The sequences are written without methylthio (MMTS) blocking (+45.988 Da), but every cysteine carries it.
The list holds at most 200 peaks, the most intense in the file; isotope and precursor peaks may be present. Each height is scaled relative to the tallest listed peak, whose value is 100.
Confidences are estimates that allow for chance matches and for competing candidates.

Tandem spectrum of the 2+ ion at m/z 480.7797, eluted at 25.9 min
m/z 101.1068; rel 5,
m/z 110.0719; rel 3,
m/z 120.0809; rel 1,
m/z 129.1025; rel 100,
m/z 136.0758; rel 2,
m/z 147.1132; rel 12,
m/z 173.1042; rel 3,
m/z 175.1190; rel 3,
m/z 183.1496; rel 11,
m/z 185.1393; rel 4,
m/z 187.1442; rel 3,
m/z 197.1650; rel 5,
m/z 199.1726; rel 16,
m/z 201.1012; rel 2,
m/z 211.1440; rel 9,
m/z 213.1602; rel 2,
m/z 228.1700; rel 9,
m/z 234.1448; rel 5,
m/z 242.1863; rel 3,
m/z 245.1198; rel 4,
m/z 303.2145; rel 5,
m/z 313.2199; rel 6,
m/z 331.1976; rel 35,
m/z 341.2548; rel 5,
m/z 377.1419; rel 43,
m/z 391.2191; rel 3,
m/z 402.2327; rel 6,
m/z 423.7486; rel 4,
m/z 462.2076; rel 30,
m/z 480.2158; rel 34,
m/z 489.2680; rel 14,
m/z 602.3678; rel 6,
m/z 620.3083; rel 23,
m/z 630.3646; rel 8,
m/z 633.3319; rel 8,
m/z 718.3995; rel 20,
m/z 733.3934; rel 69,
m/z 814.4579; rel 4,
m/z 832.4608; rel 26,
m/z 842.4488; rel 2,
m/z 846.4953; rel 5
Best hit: KVIMSAPSK (99%)
Molecular formula: C42H77N11O12S
Intensity explained: 60%
Backbone bonds with an ion: 8 of 8
Observed mass: 959.545 Da
Residues whose order the peaks leave open: none
Ion assignments:
a1: 101.11
y1-H2O: 129.10
y1: 147.11
b2-NH3: 211.14
int(VI): 213.16
b2: 228.17
y2: 234.14
y3: 331.20
b3: 341.25
y4: 402.23
y5: 489.27
a6: 602.37
y6: 620.31
b6: 630.36
y7: 733.39
b8: 814.46
y8: 832.46

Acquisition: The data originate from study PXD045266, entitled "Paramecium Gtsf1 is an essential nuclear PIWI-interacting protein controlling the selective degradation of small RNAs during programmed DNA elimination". Taxonomy: Paramecium triaurelia. The sample: strain: 51; material: whole cells; time: about 1.5 h before onset of autogamy; extract: anti-FLAG immunoprecipitation. Digestion: trypsin. The spectra were recorded on LTQ Orbitrap Elite.